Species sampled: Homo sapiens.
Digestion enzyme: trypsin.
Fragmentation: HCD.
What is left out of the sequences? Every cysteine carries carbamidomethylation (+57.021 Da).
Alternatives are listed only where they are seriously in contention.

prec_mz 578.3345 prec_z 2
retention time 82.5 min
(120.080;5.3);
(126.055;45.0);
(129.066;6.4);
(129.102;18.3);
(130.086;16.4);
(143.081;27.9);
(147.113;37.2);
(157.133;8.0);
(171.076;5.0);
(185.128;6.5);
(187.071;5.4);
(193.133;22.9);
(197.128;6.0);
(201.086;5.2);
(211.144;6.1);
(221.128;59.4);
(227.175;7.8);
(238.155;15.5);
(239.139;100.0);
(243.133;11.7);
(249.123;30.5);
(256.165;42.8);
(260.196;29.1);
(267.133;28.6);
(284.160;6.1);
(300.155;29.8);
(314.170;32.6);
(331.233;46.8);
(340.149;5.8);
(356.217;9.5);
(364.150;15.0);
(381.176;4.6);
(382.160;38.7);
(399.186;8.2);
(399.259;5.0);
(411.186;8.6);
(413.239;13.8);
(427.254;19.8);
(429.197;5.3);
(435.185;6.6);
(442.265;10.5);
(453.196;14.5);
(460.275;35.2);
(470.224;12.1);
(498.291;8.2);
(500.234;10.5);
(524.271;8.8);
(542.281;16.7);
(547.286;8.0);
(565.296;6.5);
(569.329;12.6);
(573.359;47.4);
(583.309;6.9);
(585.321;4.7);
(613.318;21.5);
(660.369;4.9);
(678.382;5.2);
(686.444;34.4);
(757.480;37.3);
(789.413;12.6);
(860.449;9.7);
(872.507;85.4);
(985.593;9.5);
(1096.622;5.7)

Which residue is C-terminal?
Lysine [K].

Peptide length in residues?
Residues: 10.

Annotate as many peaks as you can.
- 147.113: y1
- 260.196: y2
- 331.233: y3
- 460.275: y4
- 573.359: y5
- 686.444: y6
- 757.480: y7
- 872.507: y8
- 985.593: y9
- 171.076: b1
- 284.160: b2
- 399.186: b3
- 470.224: b4
- 583.309: b5
- 129.102: y1-H2O
- 130.086: y1-NH3
- 442.265: y4-H2O
- 267.133: b2-NH3
- 381.176: b3-H2O
- 382.160: b3-NH3
- 453.196: b4-NH3
- 565.296: b5-H2O
- 678.382: b6-H2O
- 143.081: a1
- 256.165: a2
- 569.329: precursor-H2O(2+)
- 157.133: internal-AL-CO
- 185.128: internal-AL
- 187.071: internal-DA
- 201.086: internal-EA
- 227.175: internal-LL
- 243.133: internal-LE
- 300.155: internal-LDA
- 314.170: internal-LEA
- 356.217: internal-LLE
- 413.239: internal-LDAL
- 427.254: internal-ALLE

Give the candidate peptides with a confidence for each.
(ac)-QLDALLEALK (almost certain)

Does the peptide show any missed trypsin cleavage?
Zero.

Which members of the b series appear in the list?
b1, b2, b3, b4 and b5.

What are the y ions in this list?
y1, y2, y3, y4, y5, y6, y7, y8 and y9.

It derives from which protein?
Laminin subunit beta-2 (LAMB2, P55268), residues 1662 to 1671.